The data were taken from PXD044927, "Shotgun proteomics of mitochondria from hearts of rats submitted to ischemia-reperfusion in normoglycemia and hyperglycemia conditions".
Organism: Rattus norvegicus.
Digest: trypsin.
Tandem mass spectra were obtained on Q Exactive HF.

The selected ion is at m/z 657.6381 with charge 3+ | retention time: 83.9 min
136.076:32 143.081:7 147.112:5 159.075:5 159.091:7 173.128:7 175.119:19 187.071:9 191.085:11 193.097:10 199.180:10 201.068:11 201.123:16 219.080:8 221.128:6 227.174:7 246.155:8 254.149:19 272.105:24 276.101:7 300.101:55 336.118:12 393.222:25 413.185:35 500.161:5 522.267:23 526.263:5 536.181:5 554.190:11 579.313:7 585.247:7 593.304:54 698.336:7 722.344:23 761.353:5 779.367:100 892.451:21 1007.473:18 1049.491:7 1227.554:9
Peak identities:
175.119	y1+
246.155	y2+
393.222	y3+
522.267	y4+
593.304	y5+
722.344	y6+
779.367	y7+
892.451	y8+
1007.473	y9+
1227.554	y11+
300.101	b2+
413.185	b3+
526.263	b4+
761.353	y7-H2O+
272.105	a2+
159.075	internal GE-CO
173.128	internal IS-CO
187.071	internal GE
191.085	internal SM-CO
199.180	internal LI-CO
201.068	internal SM-H2O
201.123	internal IS
219.080	internal SM
227.174	internal LI
276.101	internal SMG
336.118	internal GYD
136.076	imm(Y)
Proposed sequence: AC[Nethylmaleimide]LISMGYDLGEAEFAR, probability 99%
Modified residues: N-ethylmaleimide on C2
Explained intensity: 85%
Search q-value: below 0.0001
Protein match: Actinin alpha 2 (Actn2, A0A8I6ARF4)
Neutral mass: 1969.892 Da